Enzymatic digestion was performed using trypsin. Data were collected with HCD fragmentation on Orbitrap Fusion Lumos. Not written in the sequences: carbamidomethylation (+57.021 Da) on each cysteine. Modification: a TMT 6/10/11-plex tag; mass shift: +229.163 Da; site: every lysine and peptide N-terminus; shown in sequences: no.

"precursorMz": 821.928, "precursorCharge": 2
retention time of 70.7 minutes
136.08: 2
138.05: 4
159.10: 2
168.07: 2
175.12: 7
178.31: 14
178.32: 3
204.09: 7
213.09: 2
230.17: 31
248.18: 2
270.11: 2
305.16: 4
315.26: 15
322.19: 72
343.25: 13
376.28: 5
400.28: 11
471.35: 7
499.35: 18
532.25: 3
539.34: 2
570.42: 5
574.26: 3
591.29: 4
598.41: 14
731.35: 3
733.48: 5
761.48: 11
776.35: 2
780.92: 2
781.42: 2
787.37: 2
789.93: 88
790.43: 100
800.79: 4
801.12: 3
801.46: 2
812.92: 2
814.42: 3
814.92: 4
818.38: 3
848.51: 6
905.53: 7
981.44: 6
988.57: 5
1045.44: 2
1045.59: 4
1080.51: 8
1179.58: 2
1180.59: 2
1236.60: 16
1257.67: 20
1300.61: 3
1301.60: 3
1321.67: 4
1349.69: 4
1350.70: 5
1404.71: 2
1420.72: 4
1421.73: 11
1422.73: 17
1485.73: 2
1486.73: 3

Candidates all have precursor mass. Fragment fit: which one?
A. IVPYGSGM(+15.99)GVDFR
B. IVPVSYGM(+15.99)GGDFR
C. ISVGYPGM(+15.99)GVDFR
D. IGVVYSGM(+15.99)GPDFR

Option: D; peptide: IGVVYSGM(+15.99)GPDFR.

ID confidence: very high
Peak identities: {"175.12": "y1", "322.19": "y2", "591.29": "y5", "1045.44": "y9", "1300.61": "y12", "343.25": "b1", "400.28": "b2", "499.35": "b3", "598.41": "b4", "761.48": "b5", "848.51": "b6", "905.53": "b7", "1321.67": "b11", "305.16": "y2-NH3", "574.26": "y5-NH3", "731.35": "y7-CH4SO", "818.38": "y8-CH4SO", "981.44": "y9-CH4SO", "1080.51": "y10-CH4SO", "1179.58": "y11-CH4SO", "1236.60": "y12-CH4SO", "988.57": "b8-CH4SO", "1045.59": "b9-CH4SO", "1257.67": "b11-CH4SO", "315.26": "a1", "471.35": "a3", "570.42": "a4", "733.48": "a5", "789.93": "p-CH4SO^2+", "812.92": "p-H2O^2+", "270.11": "int(GPD)", "136.08": "Imm-Y", "230.17": "tag ion", "790.43": "p-CH4SO^2+ iso1", "1180.59": "y11-CH4SO iso1", "1301.60": "y12 iso1"}